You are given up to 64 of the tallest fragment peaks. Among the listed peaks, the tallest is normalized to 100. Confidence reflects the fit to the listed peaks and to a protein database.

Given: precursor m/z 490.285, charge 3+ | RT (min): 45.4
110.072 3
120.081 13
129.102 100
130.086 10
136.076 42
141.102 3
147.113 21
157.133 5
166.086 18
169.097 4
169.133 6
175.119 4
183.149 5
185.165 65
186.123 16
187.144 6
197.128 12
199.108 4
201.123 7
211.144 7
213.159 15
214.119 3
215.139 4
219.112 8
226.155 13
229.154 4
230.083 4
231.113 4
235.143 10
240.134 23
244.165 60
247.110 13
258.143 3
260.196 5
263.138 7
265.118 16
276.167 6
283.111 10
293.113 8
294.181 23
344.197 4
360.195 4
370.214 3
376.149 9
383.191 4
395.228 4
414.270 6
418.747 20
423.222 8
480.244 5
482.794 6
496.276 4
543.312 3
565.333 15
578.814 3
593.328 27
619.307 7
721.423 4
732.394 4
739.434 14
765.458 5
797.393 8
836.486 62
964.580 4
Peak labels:
* 147.11 = y1 +K
* 244.17 = y2 +P
* 414.27 = y4 +GL
* 543.31 = y5 +E
* 739.43 = y7 +PV
* 836.49 = y8 +P
* 418.75 = y8(2+)
* 964.58 = y9 +K
* 482.79 = y9(2+)
* 213.16 = b2 +IV
* 129.10 = y1-H2O
* 130.09 = y1-NH3
* 226.16 = y2-H2O
* 721.42 = y7-H2O
* 185.17 = a2
* 169.13 = internal-PV-CO
* 183.15 = internal-LP-CO
* 197.13 = internal-PV
* 211.14 = internal-LP
* 235.14 = internal-VY-CO
* 240.13 = internal-EK-H2O
* 258.14 = internal-EK
* 263.14 = internal-VY
* 265.12 = internal-YE-CO
* 293.11 = internal-YE
* 294.18 = internal-PPV
* 383.19 = internal-PVEG
* 423.22 = internal-PPVE
* 480.24 = internal-PPVEG
* 496.28 = internal-PVEGL
* 593.33 = internal-PPVEGL
* 136.08 = imm. Y
Candidate peptides:
1. IVYEKPPVEGLPK | 99%
Modifications: none | Molecular formula: C70H113N15O19 | Monoisotopic mass: 1467.8337 Da | Backbone bonds with an ion: 8 of 12 | Observed mass: 1467.833 Da

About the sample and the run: The material is from Drosophila melanogaster. Enzyme used for proteolysis: trypsin. How were the spectra acquired? On Q Exactive, using HCD.